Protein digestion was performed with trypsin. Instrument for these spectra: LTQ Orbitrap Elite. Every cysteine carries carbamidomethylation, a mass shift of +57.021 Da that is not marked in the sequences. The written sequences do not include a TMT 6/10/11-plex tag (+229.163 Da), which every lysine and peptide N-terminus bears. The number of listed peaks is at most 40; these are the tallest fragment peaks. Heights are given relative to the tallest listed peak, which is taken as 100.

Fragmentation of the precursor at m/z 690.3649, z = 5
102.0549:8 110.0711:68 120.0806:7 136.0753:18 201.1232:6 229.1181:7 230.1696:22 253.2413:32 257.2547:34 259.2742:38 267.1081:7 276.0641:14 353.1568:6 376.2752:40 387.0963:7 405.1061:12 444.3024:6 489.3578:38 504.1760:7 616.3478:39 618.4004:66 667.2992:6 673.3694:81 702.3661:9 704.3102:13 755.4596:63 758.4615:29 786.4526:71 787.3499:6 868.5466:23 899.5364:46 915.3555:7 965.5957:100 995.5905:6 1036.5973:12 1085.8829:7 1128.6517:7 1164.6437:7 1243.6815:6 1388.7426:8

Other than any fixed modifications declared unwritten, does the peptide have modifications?
No modifications to list.

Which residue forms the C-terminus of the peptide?
K, lysine.

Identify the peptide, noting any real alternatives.
1) TIGDGIIHQSHVDTIVECDYPLHELK (firm)

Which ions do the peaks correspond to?
* 965.5957 = y6
* 673.3694 = b5
* 786.4526 = b6
* 110.0711 = imm H
* 618.4004 = y3
* 755.4596 = y4
* 899.5364 = b7
* 376.2752 = y1
* 616.3478 = b4
* 489.3578 = y2
* 758.4615 = a6
* 868.5466 = y5
* 230.1696 = cleaved tag
* 136.0753 = imm Y
* 276.0641 = internal CD
* 405.1061 = internal ECD
* 1036.5973 = b8
* 702.3661 = y9(2+)
* 102.0549 = imm E
* 1388.7426 = b11
* 387.0963 = internal ECD-18
* 1128.6517 = y7
* 267.1081 = internal HE
* 229.1181 = internal VE
* 1164.6437 = b9
* 504.1760 = internal VECD
* 1243.6815 = y8
* 444.3024 = b2
* 201.1232 = internal VE-28
* 353.1568 = internal HQS

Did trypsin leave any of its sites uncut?
No missed cleavages.

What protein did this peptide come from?
Acetyl-CoA hydrolase (MGAL_10B076283, A0A8B6CDR5), residues 441 to 466.

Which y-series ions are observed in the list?
y1, y2, y3, y4, y5, y6, y7, y8 and y9.